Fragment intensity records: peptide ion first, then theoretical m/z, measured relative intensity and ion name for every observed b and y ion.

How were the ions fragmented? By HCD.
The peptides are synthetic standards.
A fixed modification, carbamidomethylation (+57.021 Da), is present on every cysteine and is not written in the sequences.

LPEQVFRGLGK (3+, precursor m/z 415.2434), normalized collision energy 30
147.11	4	y1
204.13	12	y2
211.14	6	b2
339.21	4	y6^2
374.24	4	y4
388.74	4	y7^2
452.77	21	y8^2
517.29	37	y9^2
530.34	6	y5
549.31	3	b10^2
565.82	100	y10^2
677.41	19	y6
776.48	21	y7
904.54	26	y8
927.50	3	b8
1033.58	13	y9

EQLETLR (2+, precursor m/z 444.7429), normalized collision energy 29
175.12	18	y1
258.11	13	b2
288.20	15	y2
316.19	7	y5^2
389.25	66	y3
518.29	78	y4
631.38	100	y5
759.44	2	y6

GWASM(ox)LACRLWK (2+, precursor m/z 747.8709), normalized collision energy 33
147.11	42	y1
244.11	100	b2
315.15	31	b3
333.19	33	y2
402.18	10	b4
446.28	8	y3
525.24	9	b9^2
547.29	10	y8^2
549.21	6	b5
590.80	26	y9^2
602.38	12	y4
626.32	28	y10^2
719.36	9	y11^2
762.41	33	y5
833.45	60	y6
946.53	52	y7
1049.47	15	b9
1093.56	15	y8
1180.60	34	y9
1251.63	20	y10
1348.63	12	b11

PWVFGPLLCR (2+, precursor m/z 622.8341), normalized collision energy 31
175.12	3	y1
284.14	93	b2
329.69	2	y5^2
335.15	3	y2
383.21	30	b3
448.23	3	y3
530.28	4	b4
561.32	1	y4
574.31	1	y9^2
587.30	2	b5
658.37	23	y5
715.39	50	y6
862.46	100	y7
961.53	91	y8
1147.61	17	y9

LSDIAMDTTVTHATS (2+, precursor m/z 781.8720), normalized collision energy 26
201.12	27	b2
207.10	5	y2
316.15	100	b3
415.19	19	y4
429.23	30	b4
500.27	36	b5
516.24	27	y5
615.31	15	y6
624.30	2	y12^2
631.31	14	b6
643.31	4	b12^2
678.83	5	b13^2
716.36	12	y7
725.33	7	y14^2
729.35	12	b14^2
746.34	9	b7
817.41	25	y8
847.39	4	b8
932.43	56	y9
1063.47	83	y10
1134.51	99	y11
1247.59	13	y12
1285.61	2	b12
1362.62	12	y13
1449.65	5	y14

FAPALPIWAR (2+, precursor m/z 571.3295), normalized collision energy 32
175.12	2	y1
219.11	5	b2
316.17	2	b3
321.69	6	y5^2
378.23	5	y6^2
387.20	3	b4
432.24	3	y3
462.28	20	y8^2
545.32	3	y4
642.37	100	y5
755.46	20	y6
826.49	17	y7
923.55	26	y8

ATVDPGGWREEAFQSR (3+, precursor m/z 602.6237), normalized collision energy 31
173.09	8	b2
175.12	1	y1
387.19	2	b4
608.32	2	y5
633.30	1	y10^2
661.82	6	y11^2
710.34	100	y12^2
767.86	13	y13^2
817.39	10	y14^2
867.91	1	y15^2

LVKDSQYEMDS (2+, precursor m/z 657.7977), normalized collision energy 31
106.05	29	y1
213.16	40	b2
221.08	100	y2
336.19	5	b6^2
341.25	3	b3
352.12	34	y3
417.72	8	b7^2
456.28	16	b4
481.16	6	y4
482.24	17	b8^2
543.31	9	b5
644.22	5	y5
671.37	45	b6
834.44	37	b7
963.48	67	b8
1094.52	13	b9
1102.44	39	y9
1201.50	6	y10
1209.55	7	b10

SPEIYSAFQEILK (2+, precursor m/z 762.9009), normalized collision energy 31
147.11	24	y1
185.09	32	b2
260.20	13	y2
314.13	100	b3
373.28	5	y3
427.22	20	b4
502.32	7	y4
590.28	6	b5
630.38	8	y5
719.38	6	y12^2
748.35	3	b7
777.45	14	y6
848.49	15	y7
935.52	41	y8
1098.58	57	y9
1211.67	18	y10
1340.71	12	y11

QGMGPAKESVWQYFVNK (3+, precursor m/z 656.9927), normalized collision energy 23
147.11	6	y1
186.09	6	b2
261.16	8	y2
317.13	6	b3
360.22	7	y3
399.71	7	y6^2
492.75	26	y7^2
507.29	14	y4
542.28	100	y8^2
586.28	6	b11^2
650.32	9	y10^2
670.36	41	y5
731.84	3	b13^2
798.41	45	y6
826.93	27	y14^2
892.45	13	y15^2
920.96	13	y16^2
984.49	33	y7
985.48	25	b10
1083.56	79	y8

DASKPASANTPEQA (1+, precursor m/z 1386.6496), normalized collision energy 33
218.11	6	y2
402.20	7	b4
444.21	65	y4
499.25	8	b5
545.26	20	y5
570.29	19	b6
657.32	14	b7
659.30	5	y6
728.36	29	b8
817.37	6	y8
842.40	33	b9
943.45	72	b10
985.46	100	y10
1113.55	12	y11
1169.54	12	b12
1200.59	7	y12
1271.62	13	y13
1297.60	11	b13

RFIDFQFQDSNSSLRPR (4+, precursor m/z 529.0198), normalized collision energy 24
340.18	5	b5^2
387.20	4	y10^3
404.21	7	b6^2
415.24	2	y7^2
417.26	8	b3
436.22	14	y11^3
458.75	19	y8^2
477.75	4	b7^2
478.91	1	y12^3
516.27	70	y9^2
527.93	2	y13^3
532.29	44	b4
580.29	82	y10^2
653.83	100	y11^2
679.36	27	b5
717.86	5	y12^2
791.39	1	y13^2
807.41	33	b6
954.48	4	b7

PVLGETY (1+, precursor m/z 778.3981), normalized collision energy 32
182.08	12	y1
197.13	100	b2
283.13	32	y2
310.21	33	b3
367.23	14	b4
496.28	27	b5
582.28	10	y5
597.32	11	b6